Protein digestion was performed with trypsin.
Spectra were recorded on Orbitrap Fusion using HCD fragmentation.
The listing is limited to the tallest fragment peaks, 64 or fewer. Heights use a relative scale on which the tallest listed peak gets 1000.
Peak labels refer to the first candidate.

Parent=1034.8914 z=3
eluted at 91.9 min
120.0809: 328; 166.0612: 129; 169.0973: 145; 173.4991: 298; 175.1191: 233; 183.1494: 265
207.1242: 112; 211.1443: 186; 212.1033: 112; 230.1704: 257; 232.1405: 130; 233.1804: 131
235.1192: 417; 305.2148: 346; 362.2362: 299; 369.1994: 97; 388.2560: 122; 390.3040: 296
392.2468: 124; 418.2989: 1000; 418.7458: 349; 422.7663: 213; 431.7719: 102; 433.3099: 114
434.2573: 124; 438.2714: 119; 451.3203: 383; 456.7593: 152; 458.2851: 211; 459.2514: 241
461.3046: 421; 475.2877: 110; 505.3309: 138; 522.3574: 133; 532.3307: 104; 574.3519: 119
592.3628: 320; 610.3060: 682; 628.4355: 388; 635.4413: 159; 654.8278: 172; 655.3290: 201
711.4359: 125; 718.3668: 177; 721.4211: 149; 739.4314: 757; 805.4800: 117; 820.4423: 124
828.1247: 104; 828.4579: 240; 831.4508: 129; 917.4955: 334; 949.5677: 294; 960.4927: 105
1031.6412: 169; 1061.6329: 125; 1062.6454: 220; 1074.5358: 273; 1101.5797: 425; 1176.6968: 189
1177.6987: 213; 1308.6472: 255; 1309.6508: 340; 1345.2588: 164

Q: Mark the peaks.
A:
m/z 120.0809: imm F
m/z 175.1191: y(1)
m/z 232.1405: y(2)
m/z 305.2148: tag ion
m/z 369.1994: y(3)
m/z 392.2468: b(1)
m/z 438.2714: internal-PILN
m/z 459.2514: y(9)²⁺
m/z 505.3309: b(2)
m/z 574.3519: b(3)-H2O
m/z 592.3628: b(3)
m/z 610.3060: y(6)
m/z 711.4359: a(4)
m/z 721.4211: b(4)-H2O
m/z 739.4314: b(4)
m/z 820.4423: y(8)
m/z 917.4955: y(9)
m/z 949.5677: b(6)
m/z 1062.6454: b(7)
m/z 1101.5797: y(11)
m/z 1176.6968: b(8)
m/z 1177.6987: b(8)+i

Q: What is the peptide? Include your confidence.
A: (+304.21)-SLSFPILNPALSQSNQPSPPLPGSHGR, 0.99